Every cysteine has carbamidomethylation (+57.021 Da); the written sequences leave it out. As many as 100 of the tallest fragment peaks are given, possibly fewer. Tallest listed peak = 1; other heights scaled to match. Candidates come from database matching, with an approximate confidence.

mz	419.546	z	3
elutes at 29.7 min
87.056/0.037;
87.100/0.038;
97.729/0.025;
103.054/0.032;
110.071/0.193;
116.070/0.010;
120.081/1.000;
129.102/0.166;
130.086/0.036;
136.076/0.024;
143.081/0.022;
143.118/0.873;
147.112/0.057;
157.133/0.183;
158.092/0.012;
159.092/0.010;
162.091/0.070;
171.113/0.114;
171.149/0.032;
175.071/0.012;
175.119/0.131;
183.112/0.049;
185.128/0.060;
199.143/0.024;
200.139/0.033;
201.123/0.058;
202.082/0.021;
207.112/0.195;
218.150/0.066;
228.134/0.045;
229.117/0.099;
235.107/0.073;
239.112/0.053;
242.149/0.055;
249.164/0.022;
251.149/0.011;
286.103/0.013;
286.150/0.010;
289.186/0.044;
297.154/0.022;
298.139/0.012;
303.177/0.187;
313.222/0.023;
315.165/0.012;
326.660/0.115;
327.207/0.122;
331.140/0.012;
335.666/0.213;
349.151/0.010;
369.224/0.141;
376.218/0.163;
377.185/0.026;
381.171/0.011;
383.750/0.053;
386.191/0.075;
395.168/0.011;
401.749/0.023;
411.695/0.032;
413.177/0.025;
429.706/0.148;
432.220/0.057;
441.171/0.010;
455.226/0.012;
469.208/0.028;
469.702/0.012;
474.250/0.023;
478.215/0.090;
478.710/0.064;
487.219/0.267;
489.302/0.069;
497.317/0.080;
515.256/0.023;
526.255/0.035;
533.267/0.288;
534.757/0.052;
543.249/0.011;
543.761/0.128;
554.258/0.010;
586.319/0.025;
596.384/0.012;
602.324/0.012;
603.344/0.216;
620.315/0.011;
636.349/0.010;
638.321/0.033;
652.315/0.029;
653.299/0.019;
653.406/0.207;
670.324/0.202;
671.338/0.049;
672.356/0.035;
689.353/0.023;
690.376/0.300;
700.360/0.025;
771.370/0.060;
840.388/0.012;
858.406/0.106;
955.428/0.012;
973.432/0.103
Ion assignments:
| m/z | ion |
|---|---|
| 110.071 | imm(H) |
| 143.118 | a2+ |
| 158.092 | y1-NH3+ |
| 171.113 | b2+ |
| 175.119 | y1+ |
| 201.123 | int. ID-CO |
| 229.117 | int. ID |
| 239.112 | int. TH |
| 286.150 | y2-NH3+ |
| 303.177 | y2+ |
| 326.660 | y5-H2O++ |
| 335.666 | y5++ |
| 377.185 | y6-H2O++ |
| 386.191 | y6++ |
| 429.706 | y7++ |
| 432.220 | y3+ |
| 441.171 | int. DSTH |
| 478.215 | y8-H2O++ |
| 478.710 | y8-NH3++ |
| 487.219 | y8++ |
| 515.256 | y4-H2O+ |
| 533.267 | y4+ |
| 534.757 | y9-H2O++ |
| 543.761 | y9++ |
| 652.315 | y5-H2O+ |
| 653.299 | y5-NH3+ |
| 670.324 | y5+ |
| 771.370 | y6+ |
| 840.388 | y7-H2O+ |
| 858.406 | y7+ |
| 955.428 | y8-H2O+ |
| 973.432 | y8+ |
Best hit: GIIDSTHTEQR
Estimated confidence: firm, 99%
Chemical formula: C51H85N17O20
Monoisotopic mass: 1255.6157 Da
Intensity explained: 47%
Backbone bonds with an ion: 9 of 10
Precursor neutral mass: 1255.616 Da
Residues whose order the peaks leave open: G1-I2
Probably mixed in: FSNISAAK, charge 2, m/z 419.23; its peaks: y1+ 147.112, y2+ 218.150, b2+ 235.107, y3+ 289.186, b3+ 349.151, y4+ 376.218, y5+ 489.302, y6+ 603.344, y7+ 690.376

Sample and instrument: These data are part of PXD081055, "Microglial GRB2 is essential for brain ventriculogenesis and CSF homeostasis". The sample under study is from Mus musculus. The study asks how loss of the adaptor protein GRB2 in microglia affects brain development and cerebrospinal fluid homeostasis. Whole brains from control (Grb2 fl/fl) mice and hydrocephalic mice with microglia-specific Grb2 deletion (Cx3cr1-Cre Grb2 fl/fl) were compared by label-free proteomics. Sample conditions: material: whole brain; genotype: wild type (Grb2 fl/fl control). Peptides were produced with trypsin as the protease. MS instrument: Q Exactive Plus | fragmentation: HCD.